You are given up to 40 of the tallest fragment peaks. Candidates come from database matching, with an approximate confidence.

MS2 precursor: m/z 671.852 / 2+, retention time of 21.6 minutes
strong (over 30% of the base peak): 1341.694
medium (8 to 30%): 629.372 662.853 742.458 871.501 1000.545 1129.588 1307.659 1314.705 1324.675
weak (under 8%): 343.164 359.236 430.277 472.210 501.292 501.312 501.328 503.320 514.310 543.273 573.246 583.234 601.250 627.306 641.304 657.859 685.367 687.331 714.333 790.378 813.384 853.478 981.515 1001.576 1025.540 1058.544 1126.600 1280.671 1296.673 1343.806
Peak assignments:
359.236  y3
430.277  y4
501.312  y5
629.372  y6
742.458  y7
871.501  y8
1000.545  y9
1129.588  y10
472.210  b3
601.250  b4
714.333  b5
853.478  y8-H2O
662.853  p-H2O 2+
Candidate sequences:
  (+57.02)-REEELQAALAR (90%)
Share of listed intensity explained: 32% | Bond coverage: 8 of 10 | Source protein: Myosin tail domain-containing protein (Myh9, Q3UFT0) | Location: 80-90 | Protein's organism: Mus musculus | Precursor neutral mass: 1341.689 Da | Order not shown by the fragments: L9-R11

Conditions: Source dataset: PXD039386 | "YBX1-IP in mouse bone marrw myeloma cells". The material is from Mus musculus. Experimental condition: material: bone marrow myeloma cells; treatment: immunoprecipitation with anti-YBX1 antibody; extract: YBX1 immunoprecipitate, in-gel trypsin digest. The digest was prepared with trypsin. Mass spectrometer: Q Exactive HF. Fragmentation method: CID.